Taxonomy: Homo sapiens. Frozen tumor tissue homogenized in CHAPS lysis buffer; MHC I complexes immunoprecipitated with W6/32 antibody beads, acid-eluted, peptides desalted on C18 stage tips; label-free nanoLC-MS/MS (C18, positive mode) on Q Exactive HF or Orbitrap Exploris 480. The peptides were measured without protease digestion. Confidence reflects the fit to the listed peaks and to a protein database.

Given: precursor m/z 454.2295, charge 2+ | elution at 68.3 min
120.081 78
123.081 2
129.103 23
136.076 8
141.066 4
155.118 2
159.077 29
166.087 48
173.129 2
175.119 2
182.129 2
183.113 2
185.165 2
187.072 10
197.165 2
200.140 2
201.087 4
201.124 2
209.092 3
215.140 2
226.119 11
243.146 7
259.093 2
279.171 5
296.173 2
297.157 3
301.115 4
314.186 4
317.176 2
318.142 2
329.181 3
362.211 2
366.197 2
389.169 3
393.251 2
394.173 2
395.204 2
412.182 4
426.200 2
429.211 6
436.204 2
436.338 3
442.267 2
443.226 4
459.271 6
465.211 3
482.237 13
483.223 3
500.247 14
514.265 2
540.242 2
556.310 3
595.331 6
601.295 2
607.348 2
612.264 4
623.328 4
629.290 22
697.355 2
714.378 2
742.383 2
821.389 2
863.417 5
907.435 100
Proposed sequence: DANKAELF
Estimated probability: 99%
Mods: none; Molecular formula: C40H62N10O14; Monoisotopic mass: 906.4447 Da; Explained intensity: 53%; Backbone bonds with an ion: 6 of 7; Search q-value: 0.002; Taxon: Homo sapiens; Measured neutral mass: 906.444 Da; Stretches of unproven order: D1-A2
Ions assigned: 166.087: y1, 279.171: y2, 607.348: y5, 187.072: b2, 301.115: b3, 429.211: b4, 500.247: b5, 629.290: b6, 412.182: b4-NH3, 482.237: b5-H2O, 483.223: b5-NH3, 612.264: b6-NH3, 159.077: a2, 601.295: a6, 200.140: KA internal, 201.087: AE internal, 243.146: NK internal, 314.186: ANK internal, 329.181: KAE internal, 442.267: KAEL internal, 443.226: NKAE internal, 120.081: immonium F